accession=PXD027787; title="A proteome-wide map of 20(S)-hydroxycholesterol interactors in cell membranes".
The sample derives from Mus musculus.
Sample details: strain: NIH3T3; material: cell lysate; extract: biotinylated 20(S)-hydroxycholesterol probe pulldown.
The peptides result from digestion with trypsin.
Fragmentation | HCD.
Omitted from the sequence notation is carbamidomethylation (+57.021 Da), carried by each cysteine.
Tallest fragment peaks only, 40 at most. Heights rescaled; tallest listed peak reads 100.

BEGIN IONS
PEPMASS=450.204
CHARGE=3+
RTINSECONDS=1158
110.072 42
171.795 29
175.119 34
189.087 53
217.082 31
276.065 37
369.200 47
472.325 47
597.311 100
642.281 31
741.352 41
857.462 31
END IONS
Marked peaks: 175.12: y1, 369.20: y3, 597.31: y5, 857.46: y7, 217.08: b2, 189.09: a2, 276.07: internal DC, 110.07: H immonium
Candidate: SEDCFILDHGR
ID confidence: 0.99
Runners-up: -
PTMs: only the fixed ones
Molecular formula: C56H85N17O20S
Matched intensity: 72%
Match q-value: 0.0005
Organism: Mus musculus
Precursor neutral mass: 1347.590 Da